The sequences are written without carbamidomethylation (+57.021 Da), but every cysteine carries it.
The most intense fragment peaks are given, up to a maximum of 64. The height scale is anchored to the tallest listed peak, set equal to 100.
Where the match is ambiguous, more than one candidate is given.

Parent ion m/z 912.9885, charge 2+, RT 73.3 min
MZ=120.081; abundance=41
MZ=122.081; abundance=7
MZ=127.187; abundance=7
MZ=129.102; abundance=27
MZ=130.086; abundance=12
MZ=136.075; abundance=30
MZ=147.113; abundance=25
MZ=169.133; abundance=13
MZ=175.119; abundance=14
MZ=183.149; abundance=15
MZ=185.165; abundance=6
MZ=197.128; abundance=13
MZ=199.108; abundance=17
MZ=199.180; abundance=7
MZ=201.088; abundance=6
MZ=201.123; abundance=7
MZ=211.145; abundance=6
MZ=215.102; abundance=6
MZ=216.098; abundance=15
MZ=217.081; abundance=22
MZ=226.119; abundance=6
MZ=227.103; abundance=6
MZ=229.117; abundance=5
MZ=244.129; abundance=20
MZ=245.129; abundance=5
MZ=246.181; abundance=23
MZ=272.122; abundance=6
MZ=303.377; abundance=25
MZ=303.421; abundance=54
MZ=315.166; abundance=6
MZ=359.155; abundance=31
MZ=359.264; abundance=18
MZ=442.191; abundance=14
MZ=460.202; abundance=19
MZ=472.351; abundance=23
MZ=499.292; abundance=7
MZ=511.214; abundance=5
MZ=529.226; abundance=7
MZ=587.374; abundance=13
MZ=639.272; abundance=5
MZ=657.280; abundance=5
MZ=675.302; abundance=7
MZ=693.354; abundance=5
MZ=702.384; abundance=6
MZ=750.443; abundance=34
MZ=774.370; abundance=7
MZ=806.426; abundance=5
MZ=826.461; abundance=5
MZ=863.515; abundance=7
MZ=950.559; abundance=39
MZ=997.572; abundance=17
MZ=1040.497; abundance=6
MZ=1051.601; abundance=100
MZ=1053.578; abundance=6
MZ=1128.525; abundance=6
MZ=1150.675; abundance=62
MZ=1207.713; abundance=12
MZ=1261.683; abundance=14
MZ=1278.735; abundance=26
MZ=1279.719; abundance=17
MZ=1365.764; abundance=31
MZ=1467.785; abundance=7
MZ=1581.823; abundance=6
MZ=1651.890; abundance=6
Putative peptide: SGVDTSQVTSIYDLLVK
How sure: 0.99
Could also be: none
Modifications: none | Precursor mass error: +5.9 ppm | Bond coverage: 14 of 16 | Protein: Tauropine dehydrogenase (tadh, A0A2B4SPH8) | Position in protein: 269-285 | Observed mass: 1823.962 Da | Residues the ladder does not order: S1-V3
What each peak is:
1051.601,y(9)
1150.675,y(10)
950.559,y(8)
750.443,y(6)
359.155,b(4)
1365.764,y(12)
136.075,imm Y
129.102,y(1)-18
1278.735,y(11)
147.113,y(1)
472.351,y(4)
246.181,y(2)
217.081,int. DT
244.129,b(3)
460.202,b(5)
359.264,y(3)
216.098,int. SQ
1261.683,y(11)-17
442.191,b(5)-18
587.374,y(5)
130.086,y(1)-17
863.515,y(7)
201.123,int. VT
529.226,b(6)-18
675.302,b(7)
774.370,b(8)
215.102,int. VD
1581.823,y(14)
315.166,int. SQV
226.119,b(3)-18
272.122,int. GVD
229.117,int. DL
657.280,b(7)-18

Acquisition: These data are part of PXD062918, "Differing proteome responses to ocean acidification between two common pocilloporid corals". The analysed material came from Stylophora pistillata. Sample details: material: whole body tissue; treatment: seawater pCO2 ~480 ppm (control); time: 62 days; medium: seawater at 28 C; method: Q Exactive HF, label-free. Enzyme: trypsin. Dissociation method: HCD.